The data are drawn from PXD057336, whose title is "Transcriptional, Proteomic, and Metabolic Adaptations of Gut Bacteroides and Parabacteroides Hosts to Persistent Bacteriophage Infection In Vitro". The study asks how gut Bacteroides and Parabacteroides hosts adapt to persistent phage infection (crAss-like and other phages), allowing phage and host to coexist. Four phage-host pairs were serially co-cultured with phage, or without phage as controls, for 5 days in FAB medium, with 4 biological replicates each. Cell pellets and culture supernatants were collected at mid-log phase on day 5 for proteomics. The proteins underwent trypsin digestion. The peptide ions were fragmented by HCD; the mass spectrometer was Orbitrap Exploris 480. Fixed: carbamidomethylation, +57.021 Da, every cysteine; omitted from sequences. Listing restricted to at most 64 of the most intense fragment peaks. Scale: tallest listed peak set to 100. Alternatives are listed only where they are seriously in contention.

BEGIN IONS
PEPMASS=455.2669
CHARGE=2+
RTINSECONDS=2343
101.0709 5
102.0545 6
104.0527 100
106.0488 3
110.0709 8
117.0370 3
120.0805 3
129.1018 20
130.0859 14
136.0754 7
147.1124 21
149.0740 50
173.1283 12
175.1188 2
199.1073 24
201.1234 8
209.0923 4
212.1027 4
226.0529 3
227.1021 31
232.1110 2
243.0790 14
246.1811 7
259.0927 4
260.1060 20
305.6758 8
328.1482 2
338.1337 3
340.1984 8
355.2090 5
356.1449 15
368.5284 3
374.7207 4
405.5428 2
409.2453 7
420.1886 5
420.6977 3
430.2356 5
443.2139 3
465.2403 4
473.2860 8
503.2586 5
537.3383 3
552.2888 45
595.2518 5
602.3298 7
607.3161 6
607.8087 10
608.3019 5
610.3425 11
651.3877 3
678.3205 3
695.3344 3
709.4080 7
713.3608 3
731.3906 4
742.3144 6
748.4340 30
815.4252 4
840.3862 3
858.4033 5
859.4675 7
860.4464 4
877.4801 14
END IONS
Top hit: SIVHALNR
Estimated probability: 0.90
Modifications: none
Share of listed intensity explained: 11%
Bonds covered: 4 of 7
Fragment matches: [(175.1188, "y1"), (473.2860, "y4"), (610.3425, "y5"), (305.6758, "y5(2+)"), (709.4080, "y6"), (355.2090, "y6(2+)"), (201.1234, "b2"), (173.1283, "a2"), (110.0709, "immonium H")]
Probable second peptide in the scan: MQPEEPNKYVK (3+), giving y1 147.1124, y2 246.1811, b2 260.1060, y3 409.2453, y4 537.3383, y6 748.4340, y7 877.4801